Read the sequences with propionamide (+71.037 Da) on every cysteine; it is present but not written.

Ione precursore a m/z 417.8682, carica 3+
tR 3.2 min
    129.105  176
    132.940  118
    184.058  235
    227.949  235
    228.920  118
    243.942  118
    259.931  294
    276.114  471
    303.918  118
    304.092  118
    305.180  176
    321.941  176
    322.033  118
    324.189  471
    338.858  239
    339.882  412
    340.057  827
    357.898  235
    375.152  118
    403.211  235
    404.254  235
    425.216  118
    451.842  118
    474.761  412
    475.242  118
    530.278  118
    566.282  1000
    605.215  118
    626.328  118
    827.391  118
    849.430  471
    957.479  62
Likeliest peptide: CEVSDDKVTGK (confidence 99%)
Molecular formula: C50H86N14O21S
Theoretical neutral mass: 1250.5813 Da
Mass error: +1.2 ppm
Share of listed intensity explained: 28%
Measured neutral mass: 1250.583 Da
Ion assignments:
    129.105  176 "n/a"
    132.940  118 "n/a"
    184.058  235 "n/a"
    227.949  235 "n/a"
    228.920  118 "n/a"
    243.942  118 "n/a"
    259.931  294 "n/a"
    276.114  471 "n/a"
    303.918  118 "n/a"
    304.092  118 "b2"
    305.180  176 "y3"
    321.941  176 "n/a"
    322.033  118 "n/a"
    324.189  471 "y6++"
    338.858  239 "n/a"
    339.882  412 "n/a"
    340.057  827 "n/a"
    357.898  235 "n/a"
    375.152  118 "n/a"
    403.211  235 "n/a"
    404.254  235 "y4"
    425.216  118 "y8++"
    451.842  118 "n/a"
    474.761  412 "y9++"
    475.242  118 "n/a"
    530.278  118 "y10-H2O++"
    566.282  1000 "n/a"
    605.215  118 "b5"
    626.328  118 "n/a"
    827.391  118 "n/a"
    849.430  471 "y8"
    957.479  62 "n/a"

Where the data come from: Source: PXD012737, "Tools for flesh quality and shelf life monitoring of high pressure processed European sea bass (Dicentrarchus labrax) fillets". This sample is of Dicentrarchus labrax origin. Sample details: run type: pooled QC. Proteolysis: trypsin. Acquisition instrument: TripleTOF 5600.